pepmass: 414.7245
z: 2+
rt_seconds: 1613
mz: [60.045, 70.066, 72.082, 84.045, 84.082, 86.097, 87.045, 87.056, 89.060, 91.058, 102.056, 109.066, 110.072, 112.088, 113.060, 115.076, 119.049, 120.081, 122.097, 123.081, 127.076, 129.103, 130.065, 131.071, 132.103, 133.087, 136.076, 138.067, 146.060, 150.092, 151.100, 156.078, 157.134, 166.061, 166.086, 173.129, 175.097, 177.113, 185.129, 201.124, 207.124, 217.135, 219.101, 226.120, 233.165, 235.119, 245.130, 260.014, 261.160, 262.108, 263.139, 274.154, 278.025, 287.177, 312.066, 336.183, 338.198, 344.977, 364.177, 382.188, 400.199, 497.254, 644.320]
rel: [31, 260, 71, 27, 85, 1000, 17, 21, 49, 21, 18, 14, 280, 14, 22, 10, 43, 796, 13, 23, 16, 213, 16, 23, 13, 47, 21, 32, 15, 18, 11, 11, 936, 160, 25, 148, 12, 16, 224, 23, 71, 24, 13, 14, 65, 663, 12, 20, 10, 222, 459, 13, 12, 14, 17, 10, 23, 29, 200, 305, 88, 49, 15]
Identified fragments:
166.09,y1
263.14,y2
400.20,y3
497.25,y4
644.32,y5
185.13,b2
245.13,y2-H2O
382.19,y3-H2O
157.13,a2
207.12,int. PH-CO
233.17,int. LF-CO
235.12,int. PH
261.16,int. LF
70.07,imm(P)
86.10,imm(L/I)
110.07,imm(H)
120.08,imm(F)
Likeliest peptide: ALFPHPF
P(correct): 0.99
Chemical formula: C43H57N9O8; Monoisotopic mass: 827.4330 Da; Precursor mass error: +1.7 ppm; Explained intensity: 74%; Cleavages seen: 5 of 6; Observed mass: 827.434 Da; Stretches of unproven order: A1-L2

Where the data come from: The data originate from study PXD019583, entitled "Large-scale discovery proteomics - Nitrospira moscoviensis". Species: Nitrospira moscoviensis. Experimental condition: strain: M-1; genome: NZ_CP011801.1; material: cells; medium: NOB mineral salts medium with nitrite; setting: membrane bioreactor, steady state; extract: membrane protein fraction (DDM solubilised). The proteins were cleaved with chymotrypsin. Recorded on Q Exactive.